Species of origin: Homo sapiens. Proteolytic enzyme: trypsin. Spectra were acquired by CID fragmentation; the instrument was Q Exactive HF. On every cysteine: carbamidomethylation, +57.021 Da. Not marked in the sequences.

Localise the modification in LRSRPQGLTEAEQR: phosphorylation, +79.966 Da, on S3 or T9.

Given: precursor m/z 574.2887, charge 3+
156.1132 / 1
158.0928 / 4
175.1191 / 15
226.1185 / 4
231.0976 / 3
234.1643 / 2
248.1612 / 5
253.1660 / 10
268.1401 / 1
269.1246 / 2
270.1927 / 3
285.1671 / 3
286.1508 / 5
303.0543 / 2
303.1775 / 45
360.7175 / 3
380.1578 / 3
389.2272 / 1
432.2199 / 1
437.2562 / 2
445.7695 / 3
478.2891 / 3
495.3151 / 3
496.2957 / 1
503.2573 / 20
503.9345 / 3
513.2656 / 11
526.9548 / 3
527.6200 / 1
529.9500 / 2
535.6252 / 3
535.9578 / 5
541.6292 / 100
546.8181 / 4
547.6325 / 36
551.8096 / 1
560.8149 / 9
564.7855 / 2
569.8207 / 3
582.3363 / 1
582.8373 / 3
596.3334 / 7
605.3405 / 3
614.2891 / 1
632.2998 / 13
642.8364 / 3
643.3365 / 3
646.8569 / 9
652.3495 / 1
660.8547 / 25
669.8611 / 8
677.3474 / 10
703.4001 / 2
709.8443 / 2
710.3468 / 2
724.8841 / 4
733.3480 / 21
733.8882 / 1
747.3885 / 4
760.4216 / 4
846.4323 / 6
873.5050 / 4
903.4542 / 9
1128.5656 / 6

Compatible with y6 at 733.3480, y8 at 903.4542 and y10 at 1128.5656: S3. Not compatible: T9. The peptide is LRS(ph)RPQGLTEAEQR; the site is S3.

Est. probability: 99%
Peak annotations:
y1	175.1191
y2	303.1775
y3	432.2199
y4	503.2573
y5	632.2998
y6	733.3480
y7	846.4323
y8	903.4542
y10	1128.5656
y10(2+)	564.7855
y11(2+)	642.8364
b2	270.1927
b12(2+)	709.8443
y1-NH3	158.0928
y2-H2O	285.1671
y2-NH3	286.1508
y5-H2O	614.2891
y12-H3PO4(2+)	677.3474
b2-NH3	253.1660
b4-H3PO4	495.3151
b4-H3PO4(2+)	248.1612
b6-H3PO4(2+)	360.7175
b7-H3PO4(2+)	389.2272
b8-H3PO4(2+)	445.7695
b9-H3PO4(2+)	496.2957
b10-H3PO4(2+)	560.8149
b11-H3PO4(2+)	596.3334
b12-H3PO4(2+)	660.8547
b13-H3PO4(2+)	724.8841
parent-H3PO4(3+)	541.6292
int(PQ)	226.1185
int(TE)	231.0976
y11(2+) M+1	643.3365
b12(2+) M+1	710.3468